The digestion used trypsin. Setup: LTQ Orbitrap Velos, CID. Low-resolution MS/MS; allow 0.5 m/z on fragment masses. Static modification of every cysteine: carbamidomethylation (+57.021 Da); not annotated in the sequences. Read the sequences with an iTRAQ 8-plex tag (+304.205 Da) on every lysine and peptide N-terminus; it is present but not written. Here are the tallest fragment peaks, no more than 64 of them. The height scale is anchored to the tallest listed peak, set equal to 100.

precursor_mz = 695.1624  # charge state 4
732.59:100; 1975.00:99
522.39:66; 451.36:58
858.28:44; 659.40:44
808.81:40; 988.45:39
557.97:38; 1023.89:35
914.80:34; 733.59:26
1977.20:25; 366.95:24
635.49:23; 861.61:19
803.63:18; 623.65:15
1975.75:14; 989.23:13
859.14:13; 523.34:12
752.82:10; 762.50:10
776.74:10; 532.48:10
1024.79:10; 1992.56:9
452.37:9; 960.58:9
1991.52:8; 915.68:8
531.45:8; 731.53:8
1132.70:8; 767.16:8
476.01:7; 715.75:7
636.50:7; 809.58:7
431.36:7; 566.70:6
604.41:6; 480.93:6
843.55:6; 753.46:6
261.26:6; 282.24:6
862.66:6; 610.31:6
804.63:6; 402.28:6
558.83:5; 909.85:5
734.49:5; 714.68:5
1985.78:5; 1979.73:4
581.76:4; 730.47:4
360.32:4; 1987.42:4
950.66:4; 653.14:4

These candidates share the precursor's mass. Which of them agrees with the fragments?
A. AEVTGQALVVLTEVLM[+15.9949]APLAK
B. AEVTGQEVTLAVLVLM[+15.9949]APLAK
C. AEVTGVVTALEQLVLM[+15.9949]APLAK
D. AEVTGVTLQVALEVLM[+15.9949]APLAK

It is C, AEVTGVVTALEQLVLM[+15.9949]APLAK. Matched ions (b and y): 16 for A, 15 for B, 21 for C and 16 for D.

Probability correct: 0.99
Peak labels: y4^2 366.95, y5^2 402.28, b6^2 431.36, y1 451.36, y1 13C 452.37, y6^2 476.01, b7^2 480.93, y2 522.39, y2 13C 523.34, b8^2 531.45, y7^2 532.48, b3 604.41, b10^2 623.65, y3 635.49, y3 13C 636.50, y4-18 714.68, y4 732.59, y4 13C 733.59, b5 762.50, y11^2 767.16, y5 803.63, y5 13C 804.63, b13^2 808.81, b6-18 843.55, b14^2 858.28, b6 861.61, b6 13C 862.66, y14^2 909.85, b15^2 914.80, y6 950.66, b7 960.58, b16^2 988.45, b17^2 1023.89, b9 1132.70, b16 1975.00